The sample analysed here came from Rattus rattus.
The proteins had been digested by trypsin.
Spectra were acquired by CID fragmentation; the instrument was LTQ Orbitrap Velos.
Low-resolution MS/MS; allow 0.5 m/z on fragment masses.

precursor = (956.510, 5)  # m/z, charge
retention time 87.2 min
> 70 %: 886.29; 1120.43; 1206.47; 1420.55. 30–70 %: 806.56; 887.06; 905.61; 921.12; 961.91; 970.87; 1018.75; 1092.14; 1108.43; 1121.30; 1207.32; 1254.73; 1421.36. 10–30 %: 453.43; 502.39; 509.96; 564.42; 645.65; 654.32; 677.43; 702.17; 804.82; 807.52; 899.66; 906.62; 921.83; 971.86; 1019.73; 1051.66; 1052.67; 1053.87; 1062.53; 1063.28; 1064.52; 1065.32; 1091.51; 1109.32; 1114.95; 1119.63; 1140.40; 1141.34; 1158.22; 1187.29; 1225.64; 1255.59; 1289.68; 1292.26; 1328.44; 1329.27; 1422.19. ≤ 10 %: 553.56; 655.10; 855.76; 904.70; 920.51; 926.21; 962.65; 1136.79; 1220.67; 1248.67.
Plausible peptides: {"[iTRAQ8plex]-C[Carbamidomethyl]VLEVISDSLSK[iTRAQ8plex]PSPM[Oxidation]PVSPEC[Carbamidomethyl]LETLQGDERVLSILR": "fairly high"}
Monoisotopic mass: 4777.5165 Da; Intensity explained: 41%; Observed mass: 4777.514 Da; Residues whose order the peaks leave open: C1-V2, S9-L10, P13-S14, P15-M16, P17-V18, S19-R37
Interpreted peaks:
ion	m/z
y25 2+	1420.55
y21 2+	1206.47
y27 3+	1120.43
b12 2+	970.87
b5	905.61
y19 2+	1108.43
b6	1018.75
b4	806.56
y31 3+	1254.73
y21 3+	804.82
y23 2+	1328.44
y30 3+	1225.64
b6 isotope	1019.73
y26 3+	1091.51
b5 isotope	906.62
b2	564.42
b9-H2O	1289.68
y29 3+	1187.29
b3	677.43
b4 isotope	807.52
y32 3+	1292.26
b8	1220.67